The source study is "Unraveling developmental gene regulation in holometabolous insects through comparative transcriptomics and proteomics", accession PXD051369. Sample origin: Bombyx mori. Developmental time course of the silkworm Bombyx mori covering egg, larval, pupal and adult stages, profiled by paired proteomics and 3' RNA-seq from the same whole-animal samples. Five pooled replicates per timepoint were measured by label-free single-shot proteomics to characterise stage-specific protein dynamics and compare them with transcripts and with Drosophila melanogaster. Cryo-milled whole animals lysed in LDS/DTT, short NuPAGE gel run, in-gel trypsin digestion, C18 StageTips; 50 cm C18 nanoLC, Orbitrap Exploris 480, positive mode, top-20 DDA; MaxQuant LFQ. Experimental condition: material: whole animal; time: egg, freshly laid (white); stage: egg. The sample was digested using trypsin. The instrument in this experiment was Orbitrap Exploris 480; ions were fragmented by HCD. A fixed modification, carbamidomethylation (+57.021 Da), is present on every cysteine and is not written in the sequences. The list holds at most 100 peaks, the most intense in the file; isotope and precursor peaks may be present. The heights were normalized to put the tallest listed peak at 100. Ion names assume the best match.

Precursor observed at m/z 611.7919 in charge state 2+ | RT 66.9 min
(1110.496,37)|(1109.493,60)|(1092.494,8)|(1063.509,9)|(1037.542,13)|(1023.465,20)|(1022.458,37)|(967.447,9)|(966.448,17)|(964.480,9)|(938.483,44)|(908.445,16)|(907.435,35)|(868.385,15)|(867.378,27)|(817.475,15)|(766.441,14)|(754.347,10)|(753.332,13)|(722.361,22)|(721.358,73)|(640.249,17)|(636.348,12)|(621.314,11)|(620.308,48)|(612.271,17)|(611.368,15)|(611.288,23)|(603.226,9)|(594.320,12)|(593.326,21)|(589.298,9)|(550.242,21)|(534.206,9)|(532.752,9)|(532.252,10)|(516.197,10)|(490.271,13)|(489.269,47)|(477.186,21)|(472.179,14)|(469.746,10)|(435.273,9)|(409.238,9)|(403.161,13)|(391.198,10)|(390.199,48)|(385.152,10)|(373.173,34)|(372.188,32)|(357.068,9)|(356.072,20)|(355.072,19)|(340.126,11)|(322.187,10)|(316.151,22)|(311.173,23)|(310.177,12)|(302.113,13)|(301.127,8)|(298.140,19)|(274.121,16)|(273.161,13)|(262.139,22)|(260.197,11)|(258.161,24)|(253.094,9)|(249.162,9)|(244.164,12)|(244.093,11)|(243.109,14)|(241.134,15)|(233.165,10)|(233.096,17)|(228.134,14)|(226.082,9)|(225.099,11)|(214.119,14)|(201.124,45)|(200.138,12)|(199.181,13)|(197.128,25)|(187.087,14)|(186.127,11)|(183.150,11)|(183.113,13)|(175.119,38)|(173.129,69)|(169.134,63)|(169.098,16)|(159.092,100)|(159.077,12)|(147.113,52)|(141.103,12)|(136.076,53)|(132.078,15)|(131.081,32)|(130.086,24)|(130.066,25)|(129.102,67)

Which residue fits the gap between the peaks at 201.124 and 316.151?
The interval measures 115.027 and matches aspartate (D), residue mass 115.027.

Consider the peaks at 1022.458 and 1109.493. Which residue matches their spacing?
Delta = 87.035; match: serine (S) (residue mass 87.032).

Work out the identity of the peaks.
m/z 147.113: y1 +K
m/z 262.139: y2 +D
m/z 390.199: y3 +Q
m/z 489.269: y4 +V
m/z 620.308: y5 +M
m/z 721.358: y6 +T
m/z 907.435: y7 +W
m/z 1022.458: y8 +D
m/z 1109.493: y9 +S
m/z 201.124: b2 +IS
m/z 316.151: b3 +D
m/z 129.102: y1-H2O
m/z 130.086: y1-NH3
m/z 372.188: y3-H2O
m/z 373.173: y3-NH3
m/z 183.113: b2-H2O
m/z 298.140: b3-H2O
m/z 173.129: a2
m/z 385.152: DWT-H2O internal
m/z 403.161: DWT internal
m/z 534.206: DWTM internal
m/z 159.092: imm. W
m/z 490.271: y4 isotope
m/z 621.314: y5 isotope
m/z 722.361: y6 isotope
m/z 908.445: y7 isotope
m/z 1023.465: y8 isotope
m/z 1110.496: y9 isotope

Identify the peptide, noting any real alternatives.
ISDWTMVQDK, 0.99

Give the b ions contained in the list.
b2 and b3.

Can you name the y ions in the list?
y1, y2, y3, y4, y5, y6, y7, y8 and y9.

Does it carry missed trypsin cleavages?
There are none.

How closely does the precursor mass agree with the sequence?
The deviation from the calculated m/z of 611.7923 is -0.6 ppm.